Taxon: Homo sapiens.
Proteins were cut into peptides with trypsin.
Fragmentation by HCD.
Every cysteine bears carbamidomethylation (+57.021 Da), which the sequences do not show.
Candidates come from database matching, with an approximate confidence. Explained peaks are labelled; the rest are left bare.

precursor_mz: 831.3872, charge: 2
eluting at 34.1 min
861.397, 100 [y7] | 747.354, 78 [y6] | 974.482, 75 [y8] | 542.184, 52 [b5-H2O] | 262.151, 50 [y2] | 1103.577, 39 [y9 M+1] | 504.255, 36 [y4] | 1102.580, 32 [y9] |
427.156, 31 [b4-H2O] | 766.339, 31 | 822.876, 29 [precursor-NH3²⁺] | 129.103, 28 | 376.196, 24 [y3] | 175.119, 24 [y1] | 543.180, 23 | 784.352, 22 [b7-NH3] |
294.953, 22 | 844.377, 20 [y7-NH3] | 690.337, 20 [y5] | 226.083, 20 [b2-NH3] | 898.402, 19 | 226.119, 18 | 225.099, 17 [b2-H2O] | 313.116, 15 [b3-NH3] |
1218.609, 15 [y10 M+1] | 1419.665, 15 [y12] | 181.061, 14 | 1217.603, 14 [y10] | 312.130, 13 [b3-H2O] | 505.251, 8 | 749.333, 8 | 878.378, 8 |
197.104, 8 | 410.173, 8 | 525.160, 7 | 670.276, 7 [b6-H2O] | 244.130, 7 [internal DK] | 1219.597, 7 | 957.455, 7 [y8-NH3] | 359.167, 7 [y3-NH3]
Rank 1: QNSDDKLNGWQNSR
ID confidence: secure, 99%
Modifications: none
Molecular formula: C67H104N24O26
Calculated monoisotopic mass: 1660.7554 Da
Explained intensity: 79%
Bond coverage: 11 of 13
Measured neutral mass: 1660.760 Da
Order taken from the database: Q1-N2, S3-D4